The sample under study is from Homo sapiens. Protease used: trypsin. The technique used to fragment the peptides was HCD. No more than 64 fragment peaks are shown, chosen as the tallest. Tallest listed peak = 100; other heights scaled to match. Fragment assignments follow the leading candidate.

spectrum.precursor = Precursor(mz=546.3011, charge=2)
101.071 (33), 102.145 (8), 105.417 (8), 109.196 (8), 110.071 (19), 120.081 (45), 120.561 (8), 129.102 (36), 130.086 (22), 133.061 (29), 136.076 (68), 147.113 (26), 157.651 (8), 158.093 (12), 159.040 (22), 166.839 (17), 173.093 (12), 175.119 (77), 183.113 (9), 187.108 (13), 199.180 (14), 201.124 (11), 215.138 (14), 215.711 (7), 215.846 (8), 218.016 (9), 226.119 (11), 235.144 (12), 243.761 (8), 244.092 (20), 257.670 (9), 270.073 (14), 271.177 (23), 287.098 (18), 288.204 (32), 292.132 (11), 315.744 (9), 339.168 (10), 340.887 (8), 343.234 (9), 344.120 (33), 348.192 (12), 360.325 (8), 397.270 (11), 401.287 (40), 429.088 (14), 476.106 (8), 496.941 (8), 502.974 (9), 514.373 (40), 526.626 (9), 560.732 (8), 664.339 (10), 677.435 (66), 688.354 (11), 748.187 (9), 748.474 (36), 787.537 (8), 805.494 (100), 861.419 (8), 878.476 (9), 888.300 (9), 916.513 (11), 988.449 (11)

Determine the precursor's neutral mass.
It is 1090.588 Da, since (m/z − 1.00728) × 2 gives that value.

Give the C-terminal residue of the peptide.
That is arginine (R).

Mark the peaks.
imm Q 101.071; imm Y 136.076; y1-NH3 158.093; b1 159.040; y1 175.119; b2-NH3 270.073; y2-NH3 271.177; b2 287.098; y2 288.204; GAY internal 292.132; b3 344.120; AYL internal 348.192; y3 401.287; y4 514.373; y5 677.435; y6 748.474; y7 805.494

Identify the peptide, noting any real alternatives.
[Carbamyl]-DQGAYLILR
Estimated probability: 0.99